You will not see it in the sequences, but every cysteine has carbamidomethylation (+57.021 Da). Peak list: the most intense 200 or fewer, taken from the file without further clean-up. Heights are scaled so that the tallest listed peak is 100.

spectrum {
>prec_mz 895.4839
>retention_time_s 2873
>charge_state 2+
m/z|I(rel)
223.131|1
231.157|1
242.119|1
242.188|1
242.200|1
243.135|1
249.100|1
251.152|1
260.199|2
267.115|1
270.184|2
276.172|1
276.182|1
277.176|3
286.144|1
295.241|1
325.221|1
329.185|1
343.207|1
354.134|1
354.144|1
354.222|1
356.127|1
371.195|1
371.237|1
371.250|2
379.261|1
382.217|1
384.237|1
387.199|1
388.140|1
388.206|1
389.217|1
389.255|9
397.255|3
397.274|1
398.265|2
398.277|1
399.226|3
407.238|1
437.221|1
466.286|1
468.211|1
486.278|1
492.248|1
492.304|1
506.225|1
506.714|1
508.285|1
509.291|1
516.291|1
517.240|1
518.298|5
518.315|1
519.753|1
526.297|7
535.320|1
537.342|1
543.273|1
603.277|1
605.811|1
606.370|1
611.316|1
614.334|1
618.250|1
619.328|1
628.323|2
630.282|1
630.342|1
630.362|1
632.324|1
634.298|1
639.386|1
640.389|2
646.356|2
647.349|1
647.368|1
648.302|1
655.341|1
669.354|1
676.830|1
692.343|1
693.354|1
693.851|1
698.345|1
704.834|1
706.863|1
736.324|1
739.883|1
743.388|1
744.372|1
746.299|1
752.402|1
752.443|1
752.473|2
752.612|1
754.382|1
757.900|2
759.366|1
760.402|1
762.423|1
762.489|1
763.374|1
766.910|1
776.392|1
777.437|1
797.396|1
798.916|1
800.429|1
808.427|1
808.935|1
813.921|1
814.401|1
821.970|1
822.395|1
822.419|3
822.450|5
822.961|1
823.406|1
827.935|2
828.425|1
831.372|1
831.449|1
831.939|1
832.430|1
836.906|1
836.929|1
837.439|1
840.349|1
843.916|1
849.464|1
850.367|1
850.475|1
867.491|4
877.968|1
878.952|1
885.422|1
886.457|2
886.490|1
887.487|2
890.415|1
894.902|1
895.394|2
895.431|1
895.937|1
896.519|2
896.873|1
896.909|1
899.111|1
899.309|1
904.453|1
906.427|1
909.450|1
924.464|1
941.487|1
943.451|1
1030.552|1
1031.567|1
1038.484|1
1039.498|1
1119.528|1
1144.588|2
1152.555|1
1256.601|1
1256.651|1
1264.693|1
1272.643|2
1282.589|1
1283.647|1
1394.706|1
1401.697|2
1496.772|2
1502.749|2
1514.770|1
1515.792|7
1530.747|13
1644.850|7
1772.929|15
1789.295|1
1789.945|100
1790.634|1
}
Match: FKLEQNYDLIEHLK
Probability correct: 99%
PTMs: none; Calculated monoisotopic mass: 1788.9410 Da; Error: +6.8 ppm; Intensity explained: 56%; Bond coverage: 12 of 13; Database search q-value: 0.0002; Residues the ladder does not order: F1-K2
Marked peaks: [(260.199, "y2"), (397.255, "y3"), (526.297, "y4"), (639.386, "y5"), (752.473, "y6"), (867.491, "y7"), (1030.552, "y8"), (1144.588, "y9"), (1272.643, "y10"), (1401.697, "y11"), (1514.770, "y12"), (757.900, "y12++"), (276.172, "b2"), (389.255, "b3"), (518.298, "b4"), (646.356, "b5"), (760.402, "b6"), (1038.484, "b8"), (519.753, "b8++"), (1530.747, "b12"), (822.419, "b13++"), (242.188, "y2-H2O"), (508.285, "y4-H2O"), (850.475, "y7-NH3"), (628.323, "y10-NH3++"), (692.343, "y11-H2O++"), (1496.772, "y12-H2O"), (371.250, "b3-H2O"), (906.427, "b7-NH3"), (813.921, "b13-NH3++"), (886.457, "precursor-H2O++"), (1789.945, "precursor"), (371.195, "internal LEQ"), (506.225, "internal NYDL")]

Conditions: Sample conditions: extract: PBS wash with protease inhibitors. The digest was prepared with trypsin. Instrument for these spectra: timsTOF Pro.